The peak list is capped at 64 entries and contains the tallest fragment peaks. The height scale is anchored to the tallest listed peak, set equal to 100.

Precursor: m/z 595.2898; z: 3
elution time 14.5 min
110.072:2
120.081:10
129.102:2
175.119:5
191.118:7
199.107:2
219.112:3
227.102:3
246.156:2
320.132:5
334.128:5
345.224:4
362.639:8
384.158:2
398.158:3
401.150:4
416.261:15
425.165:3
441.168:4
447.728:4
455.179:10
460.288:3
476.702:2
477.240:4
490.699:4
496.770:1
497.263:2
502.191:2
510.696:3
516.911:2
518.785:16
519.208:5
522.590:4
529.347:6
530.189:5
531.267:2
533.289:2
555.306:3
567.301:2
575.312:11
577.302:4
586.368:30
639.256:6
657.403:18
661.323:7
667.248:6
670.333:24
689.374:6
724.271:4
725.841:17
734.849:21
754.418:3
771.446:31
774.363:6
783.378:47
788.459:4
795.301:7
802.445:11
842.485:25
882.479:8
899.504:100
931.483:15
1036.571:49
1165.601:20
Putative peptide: FAPEC[Propionamide]EHGANAGLAVAR, high
PTMs: propionamide on C5
Chemical formula: C76H118N24O24S
Calculated mass: 1782.8472 Da
Explained intensity: 77%
Cleavages seen: 15 of 16
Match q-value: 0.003
Source protein: Cytochrome c peroxidase, mitochondrial (PPAR00522_LOCUS15961, A0A7S0V7B4)
Residues the ladder does not order: F1-A2
Matched peaks: 110.072: imm H; 120.081: imm F; 175.119: y1; 191.118: a2; 199.107: internal PE-CO; 219.112: b2; 227.102: internal PE; 246.156: y2; 345.224: y3; 401.150: internal PEC[Propionamide]; 416.261: y4; 518.785: y11++; 522.590: y15+++; 529.347: y5; 530.189: internal PEC[Propionamide]E; 586.368: y6; 657.403: y7; 661.323: y13-H2O++; 667.248: internal PEC[Propionamide]EH; 670.333: y13++; 724.271: internal PEC[Propionamide]EHG; 725.841: y14-H2O++; 734.849: y14++; 754.418: y8-NH3; 771.446: y8; 783.378: y15++; 842.485: y9; 882.479: y10-NH3; 899.504: y10; 1036.571: y11; 1165.601: y12

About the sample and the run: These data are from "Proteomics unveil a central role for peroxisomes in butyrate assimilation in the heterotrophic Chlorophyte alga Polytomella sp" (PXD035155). Sample species: Polytomella sp. SAG 198.80. Protein cleavage by trypsin. Instrument of acquisition: Q Exactive HF.